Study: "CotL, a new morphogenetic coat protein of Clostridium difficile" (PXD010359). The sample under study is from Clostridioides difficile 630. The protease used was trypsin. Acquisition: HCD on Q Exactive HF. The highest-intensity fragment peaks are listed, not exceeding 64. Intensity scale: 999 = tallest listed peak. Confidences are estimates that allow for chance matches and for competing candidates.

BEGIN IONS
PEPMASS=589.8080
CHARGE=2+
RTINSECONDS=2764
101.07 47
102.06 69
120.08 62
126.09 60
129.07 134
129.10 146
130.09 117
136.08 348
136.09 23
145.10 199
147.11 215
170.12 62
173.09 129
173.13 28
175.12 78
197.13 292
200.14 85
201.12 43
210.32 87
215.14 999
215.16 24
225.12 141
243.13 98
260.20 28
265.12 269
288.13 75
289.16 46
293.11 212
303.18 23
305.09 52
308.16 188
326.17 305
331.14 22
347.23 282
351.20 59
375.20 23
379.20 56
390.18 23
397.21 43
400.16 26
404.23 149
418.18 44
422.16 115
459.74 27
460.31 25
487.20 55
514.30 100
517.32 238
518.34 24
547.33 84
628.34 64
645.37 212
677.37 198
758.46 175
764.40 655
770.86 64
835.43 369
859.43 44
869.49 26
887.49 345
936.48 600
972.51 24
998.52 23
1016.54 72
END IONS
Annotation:
a1 102.06
y1-18 129.10
y1-17 130.09
internal TA-28 145.10
y1 147.11
internal TA 173.09
internal IS-28 173.13
internal IS 201.12
a2 215.14
b2-18 225.12
b2 243.13
y2 260.20
internal SC[+57.0215]G 305.09
b3-18 326.17
internal C[+57.0215]GI 331.14
y3 347.23
b4-18 397.21
internal SC[+57.0215]GI 418.18
y9-18^2 459.74
y4 460.31
y6 677.37
y7 764.40
y8 835.43
y9 936.48
Sequences that fit:
1. EITASC[+57.0215]GISIK (prob. 0.99)
Modified residues: carbamidomethylation on C6; Cleavages seen: 8 of 10; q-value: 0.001; From protein: Putative Se/S carrier protein-like domain-containing protein (CD630_36660, Q181R7); Location: 37-47; Neutral mass: 1177.601 Da